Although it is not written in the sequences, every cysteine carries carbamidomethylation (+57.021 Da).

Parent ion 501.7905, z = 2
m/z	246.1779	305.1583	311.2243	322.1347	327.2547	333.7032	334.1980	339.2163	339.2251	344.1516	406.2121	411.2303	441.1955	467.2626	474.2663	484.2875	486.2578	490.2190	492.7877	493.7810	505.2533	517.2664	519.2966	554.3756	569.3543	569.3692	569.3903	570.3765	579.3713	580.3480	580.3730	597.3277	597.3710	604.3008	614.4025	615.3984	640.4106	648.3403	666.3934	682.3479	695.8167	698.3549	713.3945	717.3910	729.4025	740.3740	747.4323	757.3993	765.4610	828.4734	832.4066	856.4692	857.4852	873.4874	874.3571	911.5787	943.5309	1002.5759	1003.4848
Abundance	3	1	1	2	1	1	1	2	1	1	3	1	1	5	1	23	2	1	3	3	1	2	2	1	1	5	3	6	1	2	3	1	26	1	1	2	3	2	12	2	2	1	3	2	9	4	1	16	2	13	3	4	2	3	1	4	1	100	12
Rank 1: RVVELCVK - 99%
Modifications: only the fixed ones; Molecular formula: C43H79N13O12S; Calculated monoisotopic mass: 1001.5692 Da; Matched intensity: 68%; Backbone bonds with an ion: 5 of 7; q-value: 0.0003; Protein match: 4-hydroxy-tetrahydrodipicolinate synthase (dapA, Q9A900); Protein's organism: Caulobacter vibrioides; Observed mass: 1001.566 Da; Residues the ladder does not order: R1-V3
Peak annotations: y2 (246.1779); y3 (406.2121); y4 (519.2966); y5 (648.3403); b4 (484.2875); b5 (597.3710); b6 (757.3993); b7 (856.4692); y6-H2O (729.4025); y7-H2O (828.4734); b4-NH3 (467.2626); b5-NH3 (580.3480); b6-NH3 (740.3740); a3 (327.2547); prec-H2O 2+ (492.7877); prec (1002.5759)

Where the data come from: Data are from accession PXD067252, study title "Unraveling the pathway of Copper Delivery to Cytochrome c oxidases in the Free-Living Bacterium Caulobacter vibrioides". The sample was prepared from Caulobacter vibrioides NA1000. Sample conditions: strain: NA1000; material: whole cells. Protease for the digest: trypsin. Measurements were performed with timsTOF Pro as the instrument.